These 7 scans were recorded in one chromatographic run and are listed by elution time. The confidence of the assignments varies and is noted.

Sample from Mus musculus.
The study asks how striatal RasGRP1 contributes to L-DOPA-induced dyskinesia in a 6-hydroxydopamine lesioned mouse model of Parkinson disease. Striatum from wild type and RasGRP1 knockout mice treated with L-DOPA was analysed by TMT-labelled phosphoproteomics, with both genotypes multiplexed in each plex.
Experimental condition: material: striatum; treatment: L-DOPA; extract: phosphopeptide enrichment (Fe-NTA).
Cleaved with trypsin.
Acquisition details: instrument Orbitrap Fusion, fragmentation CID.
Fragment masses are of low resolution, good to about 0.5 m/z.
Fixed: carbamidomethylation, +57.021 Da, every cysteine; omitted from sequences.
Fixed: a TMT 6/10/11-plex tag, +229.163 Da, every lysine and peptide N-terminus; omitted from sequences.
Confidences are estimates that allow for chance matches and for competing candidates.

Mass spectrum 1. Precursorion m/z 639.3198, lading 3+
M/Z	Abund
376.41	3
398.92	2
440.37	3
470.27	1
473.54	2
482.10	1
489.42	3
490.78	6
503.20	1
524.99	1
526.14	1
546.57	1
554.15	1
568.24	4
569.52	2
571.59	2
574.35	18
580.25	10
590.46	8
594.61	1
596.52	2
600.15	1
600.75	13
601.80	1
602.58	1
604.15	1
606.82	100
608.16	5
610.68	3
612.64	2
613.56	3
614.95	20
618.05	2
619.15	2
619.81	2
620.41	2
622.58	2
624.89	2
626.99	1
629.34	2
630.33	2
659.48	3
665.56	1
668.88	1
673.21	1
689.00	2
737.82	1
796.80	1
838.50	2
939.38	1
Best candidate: SRES[Phospho]S[Phospho]PSHGLLK (confidence 0.80) or S[Phospho]RESS[Phospho]PSHGLLK (confidence 0.15)
Measured neutral mass: 1914.938 Da
Fragment assignments for the leading candidate: y1 (376.41); y5^2 (398.92); y2 (489.42); y7^2 (490.78); y8^2 or a3 (574.35); b8-H3PO4^2 (580.25); precursor-H3PO4^3 (606.82); y4 (659.48); b5-H3PO4 (838.50)

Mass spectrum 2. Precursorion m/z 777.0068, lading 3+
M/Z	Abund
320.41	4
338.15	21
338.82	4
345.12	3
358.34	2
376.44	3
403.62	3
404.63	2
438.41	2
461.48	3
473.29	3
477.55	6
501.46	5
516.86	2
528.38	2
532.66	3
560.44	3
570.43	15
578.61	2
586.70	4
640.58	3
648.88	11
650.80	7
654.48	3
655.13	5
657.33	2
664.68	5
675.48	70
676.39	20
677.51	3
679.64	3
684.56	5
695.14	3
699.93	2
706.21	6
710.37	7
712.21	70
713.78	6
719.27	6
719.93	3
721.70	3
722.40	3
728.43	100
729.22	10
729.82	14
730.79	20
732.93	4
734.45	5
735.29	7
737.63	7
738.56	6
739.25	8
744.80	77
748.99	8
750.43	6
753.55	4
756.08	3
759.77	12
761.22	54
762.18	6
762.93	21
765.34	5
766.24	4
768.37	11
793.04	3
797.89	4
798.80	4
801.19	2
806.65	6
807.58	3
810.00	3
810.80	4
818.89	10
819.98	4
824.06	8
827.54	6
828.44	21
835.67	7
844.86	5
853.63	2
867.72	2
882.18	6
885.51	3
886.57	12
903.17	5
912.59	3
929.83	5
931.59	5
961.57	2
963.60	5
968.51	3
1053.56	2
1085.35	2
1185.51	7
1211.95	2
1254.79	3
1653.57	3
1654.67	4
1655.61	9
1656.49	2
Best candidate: SENSSTQS[Phospho]S[Phospho]PEMPTTK (confidence 0.80) or SENSST[Phospho]QSS[Phospho]PEMPTTK (confidence 0.10)
Measured neutral mass: 2327.999 Da
Fragment assignments for the leading candidate: y4^2 (338.15); b10-H3PO4^2 (648.88); y4 (675.48); y4 M+1 (676.39); b5 (734.45); y10-NH3^2 or y10-H2O^2 (739.25); precursor-H3PO4^3 (744.80); y12-H3PO4^2 (793.04); b12-H2O^2 (818.89); y13^2 (885.51); b7 (963.60); b13-H3PO4 (1653.57); b12 (1654.67)

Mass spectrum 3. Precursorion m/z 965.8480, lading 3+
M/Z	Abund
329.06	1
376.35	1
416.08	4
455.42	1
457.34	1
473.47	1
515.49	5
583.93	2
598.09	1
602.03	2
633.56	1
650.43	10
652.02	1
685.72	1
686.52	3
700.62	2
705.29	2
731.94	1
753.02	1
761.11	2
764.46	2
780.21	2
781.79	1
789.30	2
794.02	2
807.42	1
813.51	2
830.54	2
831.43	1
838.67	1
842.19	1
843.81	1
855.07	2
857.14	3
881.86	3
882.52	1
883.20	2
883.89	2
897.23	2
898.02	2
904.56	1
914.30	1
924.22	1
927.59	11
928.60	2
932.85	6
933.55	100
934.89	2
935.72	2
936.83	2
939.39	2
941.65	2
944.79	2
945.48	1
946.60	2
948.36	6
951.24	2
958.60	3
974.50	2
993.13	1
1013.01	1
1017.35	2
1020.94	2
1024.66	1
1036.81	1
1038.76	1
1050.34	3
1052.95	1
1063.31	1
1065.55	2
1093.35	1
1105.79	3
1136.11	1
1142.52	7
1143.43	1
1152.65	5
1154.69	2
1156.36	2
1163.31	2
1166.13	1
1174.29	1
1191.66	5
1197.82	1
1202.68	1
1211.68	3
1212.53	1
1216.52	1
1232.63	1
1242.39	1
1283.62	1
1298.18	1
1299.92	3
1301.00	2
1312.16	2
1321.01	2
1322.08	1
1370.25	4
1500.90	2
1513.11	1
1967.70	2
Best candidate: VADGQIS[Phospho]TEVSEAPVASDKPK (confidence 0.90) or VADGQIST[Phospho]EVSEAPVASDKPK (confidence 0.10)
Cleavages seen: 4 of 20
Measured neutral mass: 2894.522 Da
Fragment assignments for the leading candidate: y3^2 (416.08); b3 (515.49); precursor-H3PO4^3 (933.55); y14^2 (958.60); y18-H3PO4^2 (1142.52); b19-H3PO4^2 (1163.31); y8 (1299.92); y8 M+1 (1301.00)

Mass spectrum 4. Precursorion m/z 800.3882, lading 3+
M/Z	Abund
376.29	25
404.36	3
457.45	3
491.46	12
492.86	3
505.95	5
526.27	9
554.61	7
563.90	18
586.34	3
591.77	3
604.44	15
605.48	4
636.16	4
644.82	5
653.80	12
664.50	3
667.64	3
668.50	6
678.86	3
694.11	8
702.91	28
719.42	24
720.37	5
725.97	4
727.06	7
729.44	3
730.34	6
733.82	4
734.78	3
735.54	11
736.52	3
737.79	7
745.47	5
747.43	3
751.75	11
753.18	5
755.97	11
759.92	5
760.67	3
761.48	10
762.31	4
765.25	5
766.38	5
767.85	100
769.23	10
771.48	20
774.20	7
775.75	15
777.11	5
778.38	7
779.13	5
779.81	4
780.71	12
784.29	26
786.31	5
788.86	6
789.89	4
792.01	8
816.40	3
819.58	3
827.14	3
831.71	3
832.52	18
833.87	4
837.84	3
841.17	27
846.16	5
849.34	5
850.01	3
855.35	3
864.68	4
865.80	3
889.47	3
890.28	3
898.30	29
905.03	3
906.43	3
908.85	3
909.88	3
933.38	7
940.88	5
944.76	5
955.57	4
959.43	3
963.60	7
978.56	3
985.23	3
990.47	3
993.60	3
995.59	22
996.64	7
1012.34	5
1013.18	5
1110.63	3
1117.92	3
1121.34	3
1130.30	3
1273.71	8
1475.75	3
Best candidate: RASGSGVS[Phospho]DYDYLDLDK (confidence 0.70) or RAS[Phospho]GSGVSDYDYLDLDK (confidence 0.15) or RASGS[Phospho]GVSDYDYLDLDK (confidence 0.10)
Measured neutral mass: 2398.143 Da
Fragment assignments for the leading candidate: y1 (376.29); y2 (491.46); b3-H2O (526.27); b9^2 (563.90); y3 (604.44); y3 M+1 (605.48); b11-H3PO4^2 (653.80); b11^2 (702.91); y4 (719.42); y4 M+1 (720.37); y10-H3PO4^2 (729.44); b12-H3PO4^2 (735.54); b6 (745.47); precursor-H3PO4^3 (767.85); b12-H2O^2 or b12-NH3^2 (775.75); y10^2 (778.38); b12^2 (784.29); b13-H3PO4^2 (792.01); y5 (832.52); b13^2 (841.17); b14-H3PO4^2 (849.34); b14^2 (898.30); y6-NH3 (978.56); y6 (995.59); y6 M+1 (996.64); y7 (1110.63); y8 (1273.71)

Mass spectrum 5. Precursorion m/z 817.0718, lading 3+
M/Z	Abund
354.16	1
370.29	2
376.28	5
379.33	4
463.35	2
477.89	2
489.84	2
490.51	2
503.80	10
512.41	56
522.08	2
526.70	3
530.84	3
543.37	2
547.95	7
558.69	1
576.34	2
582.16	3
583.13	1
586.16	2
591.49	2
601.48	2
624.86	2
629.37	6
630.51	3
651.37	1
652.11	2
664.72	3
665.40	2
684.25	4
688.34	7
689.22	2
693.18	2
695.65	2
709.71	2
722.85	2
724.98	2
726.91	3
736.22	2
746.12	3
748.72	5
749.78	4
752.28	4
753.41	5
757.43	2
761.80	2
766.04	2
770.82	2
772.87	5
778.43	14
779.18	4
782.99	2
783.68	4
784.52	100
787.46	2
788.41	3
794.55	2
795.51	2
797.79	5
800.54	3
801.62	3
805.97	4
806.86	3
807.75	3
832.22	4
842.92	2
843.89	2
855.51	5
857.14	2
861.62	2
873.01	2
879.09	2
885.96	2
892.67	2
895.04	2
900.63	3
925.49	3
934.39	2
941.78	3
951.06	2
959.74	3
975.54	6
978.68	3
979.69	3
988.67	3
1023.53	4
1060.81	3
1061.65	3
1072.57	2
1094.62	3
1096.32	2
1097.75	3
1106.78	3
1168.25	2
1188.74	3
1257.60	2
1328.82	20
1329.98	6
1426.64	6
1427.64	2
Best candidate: ILDTSSLTQS[Phospho]APAS[Phospho]PTNK (confidence 0.85) or ILDTSSLT[Phospho]QSAPAS[Phospho]PTNK (confidence 0.05)
Cleavages seen: 8 of 17
Measured neutral mass: 2448.194 Da
Fragment assignments for the leading candidate: y1 (376.28); y5-H3PO4^2 (379.33); y7^2 (512.41); b10-H3PO4^2 (629.37); y4 (688.34); y4 M+1 (689.22); precursor-H3PO4^3 (784.52); y5 (855.51); y7-H3PO4 (925.49); b7 (959.74); y7 (1023.53); b8 (1060.81); b8 M+1 (1061.65); y8 (1094.62); b9 (1188.74); b10-H3PO4 (1257.60); b11-H3PO4 (1328.82); b11-H3PO4 M+1 (1329.98); b11 (1426.64); b11 M+1 (1427.64)

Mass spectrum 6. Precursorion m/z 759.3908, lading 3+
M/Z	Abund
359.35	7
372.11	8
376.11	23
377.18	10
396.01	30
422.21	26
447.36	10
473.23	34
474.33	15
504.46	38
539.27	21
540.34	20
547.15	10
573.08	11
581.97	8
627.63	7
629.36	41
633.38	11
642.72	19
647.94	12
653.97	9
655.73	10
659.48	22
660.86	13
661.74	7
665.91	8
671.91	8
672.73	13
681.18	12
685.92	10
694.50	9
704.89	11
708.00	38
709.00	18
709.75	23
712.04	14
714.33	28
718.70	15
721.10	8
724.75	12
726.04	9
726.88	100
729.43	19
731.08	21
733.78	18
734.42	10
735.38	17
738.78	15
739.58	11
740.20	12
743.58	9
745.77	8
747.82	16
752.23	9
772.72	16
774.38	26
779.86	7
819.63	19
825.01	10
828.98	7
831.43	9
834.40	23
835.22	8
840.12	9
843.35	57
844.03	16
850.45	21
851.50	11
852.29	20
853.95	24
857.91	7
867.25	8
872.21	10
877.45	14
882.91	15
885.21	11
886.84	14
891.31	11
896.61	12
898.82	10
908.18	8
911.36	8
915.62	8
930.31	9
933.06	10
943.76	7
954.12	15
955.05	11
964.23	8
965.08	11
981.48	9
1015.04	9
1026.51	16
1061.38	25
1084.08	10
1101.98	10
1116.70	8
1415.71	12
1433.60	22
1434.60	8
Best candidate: SLSS[Phospho]PTVT[Phospho]LSAPLEGAK (confidence 0.40) or SLSS[Phospho]PTVTLS[Phospho]APLEGAK (confidence 0.20) or SLSS[Phospho]PT[Phospho]VTLSAPLEGAK (confidence 0.10) or SLS[Phospho]S[Phospho]PTVTLSAPLEGAK (confidence 0.05)
Measured neutral mass: 2275.151 Da
Fragment assignments for the leading candidate: y1-NH3 (359.35); y1 (376.11); y2 (447.36); y3 (504.46); b8^2 (581.97); b9-H2O^2 (629.36); y4 (633.38); precursor-H3PO4^3 (726.88); y6 (843.35); b14^2 (886.84); b7 (981.48); b11 (1433.60); b11 M+1 (1434.60)

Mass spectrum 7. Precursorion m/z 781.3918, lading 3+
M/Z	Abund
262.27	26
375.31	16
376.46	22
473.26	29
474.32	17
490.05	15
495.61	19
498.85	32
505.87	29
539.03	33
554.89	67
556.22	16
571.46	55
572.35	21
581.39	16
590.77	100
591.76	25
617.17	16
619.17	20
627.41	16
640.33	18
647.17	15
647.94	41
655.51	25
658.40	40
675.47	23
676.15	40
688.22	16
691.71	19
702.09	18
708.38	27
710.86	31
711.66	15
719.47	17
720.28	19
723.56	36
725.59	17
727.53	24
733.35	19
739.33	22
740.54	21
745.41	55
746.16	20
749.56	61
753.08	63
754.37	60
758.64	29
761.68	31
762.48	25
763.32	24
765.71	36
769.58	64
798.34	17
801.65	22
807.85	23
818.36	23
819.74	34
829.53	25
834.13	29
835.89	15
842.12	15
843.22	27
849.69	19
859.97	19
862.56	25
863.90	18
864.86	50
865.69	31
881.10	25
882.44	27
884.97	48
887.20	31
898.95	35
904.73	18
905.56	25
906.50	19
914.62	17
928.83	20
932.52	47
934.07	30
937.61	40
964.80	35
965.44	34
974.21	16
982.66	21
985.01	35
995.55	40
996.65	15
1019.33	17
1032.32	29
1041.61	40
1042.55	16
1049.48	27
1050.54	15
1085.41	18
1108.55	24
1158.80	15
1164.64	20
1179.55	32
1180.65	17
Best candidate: SGS[Phospho]IVELLAGGGSSCSPVLSR (confidence 0.85) or S[Phospho]GSIVELLAGGGSSCSPVLSR (confidence 0.15)
Cleavages seen: 13 of 20
Measured neutral mass: 2341.154 Da
Fragment assignments for the leading candidate: y2 (262.27); y3 (375.31); y5 (571.46); y5 M+1 (572.35); b10^2 (619.17); b5-H3PO4 (655.51); y6 (658.40); b12^2 (676.15); b13^2 (719.47); y7 (818.36); b15^2 (843.22); b6 (882.44); y8 (905.56); b7 (995.55); b7 M+1 (996.65); y10 (1049.48); y10 M+1 (1050.54); b8 (1108.55); b9 (1179.55); b9 M+1 (1180.65)